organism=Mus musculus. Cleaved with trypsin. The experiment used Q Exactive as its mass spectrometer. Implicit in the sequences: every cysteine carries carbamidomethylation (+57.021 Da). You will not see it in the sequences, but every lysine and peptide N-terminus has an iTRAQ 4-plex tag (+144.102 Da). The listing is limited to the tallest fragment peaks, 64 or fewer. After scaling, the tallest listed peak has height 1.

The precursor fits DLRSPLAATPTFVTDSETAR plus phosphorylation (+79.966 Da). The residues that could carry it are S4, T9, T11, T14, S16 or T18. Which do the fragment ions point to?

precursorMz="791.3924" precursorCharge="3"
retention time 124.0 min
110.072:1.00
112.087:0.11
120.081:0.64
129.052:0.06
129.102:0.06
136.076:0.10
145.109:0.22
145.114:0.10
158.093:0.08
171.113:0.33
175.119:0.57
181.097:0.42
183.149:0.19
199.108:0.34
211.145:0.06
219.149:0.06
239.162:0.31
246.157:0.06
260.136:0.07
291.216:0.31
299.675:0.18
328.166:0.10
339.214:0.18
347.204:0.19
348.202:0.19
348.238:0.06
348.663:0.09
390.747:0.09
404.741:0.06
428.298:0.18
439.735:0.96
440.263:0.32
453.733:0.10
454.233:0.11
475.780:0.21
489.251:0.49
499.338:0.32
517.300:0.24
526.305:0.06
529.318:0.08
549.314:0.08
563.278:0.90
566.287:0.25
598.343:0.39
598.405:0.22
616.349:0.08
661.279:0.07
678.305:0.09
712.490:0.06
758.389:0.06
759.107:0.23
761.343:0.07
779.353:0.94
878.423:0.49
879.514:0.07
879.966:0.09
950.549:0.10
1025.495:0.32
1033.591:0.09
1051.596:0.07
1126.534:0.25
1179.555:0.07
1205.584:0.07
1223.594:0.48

With the modification at S4, the peptide reads DLRS(ph)PLAATPTFVTDSETAR. ion(s): b4++ at 348.663, b6++ at 453.733 and b7++ at 489.251 | fits: S4 | does not fit: T9. ion(s): b7++ at 489.251, y10 at 1126.534 and y11 at 1223.594 | fits: S4 | does not fit: T11. Localization to S4 is in line with b7++ at 489.251, y7 at 779.353 and y8 at 878.423; localization to T14 is not.

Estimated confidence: 99%
Annotation:
  175.119 y1
  246.157 y2
  347.204 y3
  563.278 y5
  678.305 y6
  779.353 y7
  878.423 y8
  1025.495 y9
  1126.534 y10
  1223.594 y11
  260.136 b1
  529.318 b3
  348.663 b4++
  453.733 b6++
  489.251 b7++
  158.093 y1-NH3
  661.279 y6-NH3
  761.343 y7-H2O
  1205.584 y11-H2O
  598.343 b4-H3PO4
  299.675 b4-H3PO4++
  348.202 b5-H3PO4++
  404.741 b6-H3PO4++
  879.514 b7-H3PO4
  440.263 b7-H3PO4++
  950.549 b8-H3PO4
  475.780 b8-H3PO4++
  1051.596 b9-H3PO4
  526.305 b9-H3PO4++
  566.287 b9-H2O++
  171.113 int(TP-CO)
  181.097 int(TP-H2O)
  183.149 int(PL-CO)
  199.108 int(TP)
  211.145 int(PL)
  112.087 imm R-NH3
  120.081 imm F
  145.109 tag ion
  454.233 b6++ iso1